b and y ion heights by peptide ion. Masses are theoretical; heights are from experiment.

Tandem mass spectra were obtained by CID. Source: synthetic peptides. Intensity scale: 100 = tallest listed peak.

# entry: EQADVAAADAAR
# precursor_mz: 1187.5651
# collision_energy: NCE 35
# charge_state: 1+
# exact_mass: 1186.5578
m/z (Th) | Relative | label
----- | ----- | -----
444.17 | 1 | b(4)
503.26 | 5 | y(5)
574.29 | 3 | y(6)
614.28 | 1 | b(6)
645.33 | 5 | y(7)
685.32 | 2 | b(7)
744.40 | 100 | y(8)
859.43 | 7 | y(9)
871.38 | 3 | b(9)
942.42 | 2 | b(10)
END

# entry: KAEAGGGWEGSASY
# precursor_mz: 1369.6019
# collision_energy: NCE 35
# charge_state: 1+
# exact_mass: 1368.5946
m/z (Th) | Relative | label
----- | ----- | -----
400.22 | 2 | b(4)
427.18 | 2 | y(4)
457.24 | 7 | b(5)
484.20 | 8 | y(5)
514.26 | 12 | b(6)
571.28 | 23 | b(7)
613.25 | 19 | y(6)
757.36 | 62 | b(8)
799.33 | 16 | y(7)
856.35 | 8 | y(8)
886.41 | 100 | b(9)
913.37 | 9 | y(9)
943.43 | 31 | b(10)
970.39 | 29 | y(10)
1030.46 | 35 | b(11)
1041.43 | 29 | y(11)
1101.50 | 68 | b(12)
1170.47 | 25 | y(12)
1188.53 | 53 | b(13)
1241.51 | 11 | y(13)
END

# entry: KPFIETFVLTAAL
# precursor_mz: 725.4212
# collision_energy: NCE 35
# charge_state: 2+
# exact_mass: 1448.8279
m/z (Th) | Relative | label
----- | ----- | -----
274.18 | 2 | y(3)
358.70 | 3 | b(6)(2+)
373.22 | 2 | b(3)
375.22 | 7 | y(4)
481.77 | 3 | b(8)(2+)
486.31 | 12 | b(4)
488.31 | 9 | y(5)
538.31 | 3 | b(9)(2+)
587.38 | 8 | y(6)
588.84 | 8 | b(10)(2+)
615.35 | 89 | b(5)
624.36 | 38 | b(11)(2+)
659.87 | 100 | b(12)(2+)
716.40 | 36 | b(6)
835.49 | 5 | y(8)
863.47 | 7 | b(7)
962.53 | 16 | b(8)
964.53 | 3 | y(9)
1075.62 | 24 | b(9)
1077.62 | 2 | y(10)
1176.67 | 17 | b(10)
1247.70 | 14 | b(11)
1318.74 | 2 | b(12)
END

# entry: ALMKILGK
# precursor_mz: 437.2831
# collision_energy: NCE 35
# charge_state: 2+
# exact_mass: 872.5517
m/z (Th) | Relative | label
----- | ----- | -----
147.11 | 3 | y(1)
185.13 | 17 | b(2)
204.13 | 9 | y(2)
316.17 | 2 | b(3)
317.22 | 9 | y(3)
345.22 | 36 | y(6)(2+)
401.76 | 29 | y(7)(2+)
430.30 | 17 | y(4)
444.26 | 2 | b(4)
557.35 | 7 | b(5)
558.40 | 32 | y(5)
670.43 | 16 | b(6)
689.44 | 100 | y(6)
727.45 | 9 | b(7)
802.52 | 1 | y(7)
END